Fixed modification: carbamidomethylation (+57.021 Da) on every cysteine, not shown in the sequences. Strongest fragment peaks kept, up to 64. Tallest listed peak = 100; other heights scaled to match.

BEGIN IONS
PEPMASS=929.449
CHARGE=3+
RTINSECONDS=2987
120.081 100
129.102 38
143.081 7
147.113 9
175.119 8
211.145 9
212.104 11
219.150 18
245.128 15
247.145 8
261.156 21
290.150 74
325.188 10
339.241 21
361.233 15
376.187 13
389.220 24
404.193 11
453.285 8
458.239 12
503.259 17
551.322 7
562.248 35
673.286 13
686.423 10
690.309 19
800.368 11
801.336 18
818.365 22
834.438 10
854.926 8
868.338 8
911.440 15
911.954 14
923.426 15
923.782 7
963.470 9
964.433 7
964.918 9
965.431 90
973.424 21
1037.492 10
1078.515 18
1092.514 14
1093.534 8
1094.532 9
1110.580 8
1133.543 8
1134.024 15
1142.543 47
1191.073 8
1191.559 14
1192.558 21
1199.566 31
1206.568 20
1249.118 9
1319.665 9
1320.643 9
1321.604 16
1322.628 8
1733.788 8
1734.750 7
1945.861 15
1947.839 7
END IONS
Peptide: AAFVNPLKPDGPEEENIFQQGEDNK
Reliability: very high
Elemental formula: C122H184N32O43 | Calculated mass: 2785.3195 Da | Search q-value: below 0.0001 | Precursor neutral mass: 2785.325 Da | Residues the ladder does not order: P6-K8, P9-D10, P12-E14, G21-E22
Peak annotations: y1 (147.113), y2 (261.156), y3 (376.187), y5 (562.248), y6 (690.309), y7 (818.365), y8 (965.431), y9 (1078.515), y10 (1192.558), y11 (1321.604), y15 (1733.788), y17 (1945.861), y17^2 (973.424), y20^2 (1142.543), y21^2 (1199.566), y22^2 (1249.118), y23^2 (1322.628), b2 (143.081), b3 (290.150), b4 (389.220), b5 (503.259), b11 (1110.580), b16^2 (854.926), b17^2 (911.440), y1-H2O (129.102), y6-NH3 (673.286), y7-H2O (800.368), y7-NH3 (801.336), y17-H2O^2 (964.433), y17-NH3^2 (964.918), y20-H2O^2 (1133.543), y20-NH3^2 (1134.024), b13-NH3 (1319.665), precursor-NH3^3 (923.782), int PL (211.145), int NP (212.104), int FV-CO (219.150), int FV (247.145), int NPL (325.188), int PLK (339.241), int FQQ (404.193), int NPLK (453.285), int FVNP (458.239), int PLKPD (551.322), imm F (120.081)

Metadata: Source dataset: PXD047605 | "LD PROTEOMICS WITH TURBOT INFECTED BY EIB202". organism=Scophthalmus maximus. Digestion enzyme: trypsin. Acquired on Q Exactive HF with HCD.